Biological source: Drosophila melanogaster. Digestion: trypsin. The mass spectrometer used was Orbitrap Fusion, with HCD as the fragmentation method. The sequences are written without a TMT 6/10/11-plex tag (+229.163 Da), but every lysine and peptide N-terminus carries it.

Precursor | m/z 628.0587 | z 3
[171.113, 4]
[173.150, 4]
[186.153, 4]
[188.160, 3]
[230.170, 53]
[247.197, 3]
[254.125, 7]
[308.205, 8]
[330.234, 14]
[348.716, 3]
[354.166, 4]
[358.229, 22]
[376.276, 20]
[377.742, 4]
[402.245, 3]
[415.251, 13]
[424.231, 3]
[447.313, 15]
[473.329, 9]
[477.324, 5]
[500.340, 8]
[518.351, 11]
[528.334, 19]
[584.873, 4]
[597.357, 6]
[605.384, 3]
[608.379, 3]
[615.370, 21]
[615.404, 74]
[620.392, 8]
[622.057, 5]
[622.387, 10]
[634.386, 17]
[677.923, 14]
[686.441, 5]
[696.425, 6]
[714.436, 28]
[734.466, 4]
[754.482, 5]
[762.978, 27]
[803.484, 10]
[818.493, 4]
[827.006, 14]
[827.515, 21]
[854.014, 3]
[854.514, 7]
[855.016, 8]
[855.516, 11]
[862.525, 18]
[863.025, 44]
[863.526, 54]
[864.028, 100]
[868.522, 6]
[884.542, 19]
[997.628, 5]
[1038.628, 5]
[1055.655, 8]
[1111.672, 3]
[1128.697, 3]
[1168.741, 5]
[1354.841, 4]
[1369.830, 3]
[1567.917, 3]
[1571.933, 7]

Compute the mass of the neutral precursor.
The m/z less the proton mass (1.00728), all multiplied by 3, is 1881.154 Da.

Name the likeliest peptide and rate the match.
QGISVIGLNRPAAK (high)

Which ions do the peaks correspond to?
y4: 615.404
tag ion: 230.170
b5: 714.436
y13++: 762.978
b1: 358.229
b4: 615.370
b6: 827.515
y1: 376.276
b7: 884.542
b3: 528.334
b10++: 634.386
y2: 447.313
y11++: 677.923
a1: 330.234
b2: 415.251
y3: 518.351
precursor-NH3+++: 622.387
y8: 1055.655
a3: 500.340
y4++: 308.205
y6-NH3: 868.522
b4-H2O: 597.357
b5-H2O: 696.425
a5: 686.441
y8-NH3: 1038.628
precursor-H2O+++: 622.057
y5-NH3: 754.482
y9: 1168.741
b8: 997.628
y9++: 584.873
y12++: 734.466
y5-NH3++: 377.742
internal GI: 171.113
y11: 1354.841
b9: 1111.672